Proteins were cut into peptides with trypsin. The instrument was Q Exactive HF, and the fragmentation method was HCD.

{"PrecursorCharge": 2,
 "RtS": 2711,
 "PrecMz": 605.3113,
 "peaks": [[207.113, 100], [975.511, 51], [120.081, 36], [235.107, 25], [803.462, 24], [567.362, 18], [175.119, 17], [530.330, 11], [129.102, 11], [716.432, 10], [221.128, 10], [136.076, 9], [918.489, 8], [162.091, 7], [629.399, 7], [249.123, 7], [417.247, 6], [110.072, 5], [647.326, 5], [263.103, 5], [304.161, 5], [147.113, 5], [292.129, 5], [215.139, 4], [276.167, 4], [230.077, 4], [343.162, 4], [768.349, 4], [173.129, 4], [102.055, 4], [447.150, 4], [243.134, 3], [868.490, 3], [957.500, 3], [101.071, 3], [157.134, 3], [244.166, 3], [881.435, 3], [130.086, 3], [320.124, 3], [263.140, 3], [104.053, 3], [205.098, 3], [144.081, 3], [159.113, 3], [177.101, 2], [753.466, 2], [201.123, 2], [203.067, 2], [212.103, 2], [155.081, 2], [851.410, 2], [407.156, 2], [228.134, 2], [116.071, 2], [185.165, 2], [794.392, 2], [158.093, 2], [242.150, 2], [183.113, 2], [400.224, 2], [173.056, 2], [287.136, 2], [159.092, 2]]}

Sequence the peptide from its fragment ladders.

Charge 2+ and m/z 605.3113 put the neutral mass of the precursor at 1208.608 Da.

The y ions, taken from the C-terminus, build up from water plus a proton (19.018):
y1 175.119: +156.101 = R
y2 304.161: +129.042 = E
y3 417.247: +113.086 = L/I
y4 530.330: +113.083 = L/I
y5 629.399: +99.069 = V
y6 716.432: +87.033 = S
y7 803.462: +87.030 = S
y8 918.489: +115.027 = D
y9 975.511: +57.022 = G
The whole peptide (MH+) lies 234.10 above the last y ion, matching possibly A + Y, or F + S, or H + P

b series, read from the N-terminus, starting from a proton (1.007):
b2 235.107: +234.100 = possibly A + Y, or F + S, or H + P
b3 292.129: +57.022 = G
b4 407.156: +115.027 = D

The steps fix <gap 234.100>GDSSVLLER, where a mass stands for residues that they leave open. Each L may be isoleucine.

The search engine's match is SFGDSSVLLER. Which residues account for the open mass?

SF weighs 234.100, for the gap of 234.100.
Its calculated mass is 1208.604 Da, and the precursor gives 1208.608.

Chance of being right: 0.99
Identified fragments: 102.06 immonium E | 120.08 immonium F | 158.09 y1-NH3 | 173.06 internal-GD | 175.12 y1 | 177.10 internal-FG-CO | 203.07 internal-DS | 205.10 internal-FG | 207.11 a2 | 215.14 internal-LE-CO | 235.11 b2 | 243.13 internal-LE | 287.14 y2-NH3 | 292.13 b3 | 304.16 y2 | 320.12 internal-FGD | 400.22 y3-NH3 | 407.16 b4 | 417.25 y3 | 530.33 y4 | 629.40 y5 | 716.43 y6 | 803.46 y7 | 918.49 y8 | 957.50 y9-H2O | 975.51 y9